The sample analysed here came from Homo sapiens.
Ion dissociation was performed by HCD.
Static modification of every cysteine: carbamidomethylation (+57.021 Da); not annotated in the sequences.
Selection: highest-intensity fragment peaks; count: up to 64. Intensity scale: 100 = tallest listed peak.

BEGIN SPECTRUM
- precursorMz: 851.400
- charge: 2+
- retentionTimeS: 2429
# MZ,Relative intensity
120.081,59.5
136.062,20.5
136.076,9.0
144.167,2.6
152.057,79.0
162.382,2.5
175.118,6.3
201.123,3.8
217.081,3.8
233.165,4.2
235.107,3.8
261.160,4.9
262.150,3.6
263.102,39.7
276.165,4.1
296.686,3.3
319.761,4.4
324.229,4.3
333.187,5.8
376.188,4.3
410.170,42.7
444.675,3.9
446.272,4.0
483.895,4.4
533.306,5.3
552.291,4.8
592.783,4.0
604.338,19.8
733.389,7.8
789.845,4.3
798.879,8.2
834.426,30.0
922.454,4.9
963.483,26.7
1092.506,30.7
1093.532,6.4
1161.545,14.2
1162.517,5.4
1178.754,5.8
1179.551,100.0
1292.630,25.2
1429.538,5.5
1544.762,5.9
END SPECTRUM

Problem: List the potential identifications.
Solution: {"FDFLSEETEASLASR": "99%"}

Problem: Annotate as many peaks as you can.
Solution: F immonium at 120.081 | y1 at 175.118 | LS internal at 201.123 | SE internal at 217.081 | FL-CO internal at 233.165 | a2 at 235.107 | FL internal at 261.160 | y2 at 262.150 | b2 at 263.102 | y3 at 333.187 | DFL internal at 376.188 | b3 at 410.170 | y4 at 446.272 | y5 at 533.306 | y6 at 604.338 | y7 at 733.389 | y8 at 834.426 | y9 at 963.483 | y10 at 1092.506 | y11-H2O at 1161.545 | y11-NH3 at 1162.517 | y11 at 1179.551 | y12 at 1292.630

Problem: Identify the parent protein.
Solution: C-Jun-amino-terminal kinase-interacting protein 4 (SPAG9, O60271), residues 607 to 621.

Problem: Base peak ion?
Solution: The peak at m/z 1179.551 is assigned to y11, which represents the last 11 residues (SEETEASLASR), charge 1+.

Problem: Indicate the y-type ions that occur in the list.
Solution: y1, y2, y3, y4, y5, y6, y7, y8, y9, y10, y11 and y12.

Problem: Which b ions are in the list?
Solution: b2 and b3.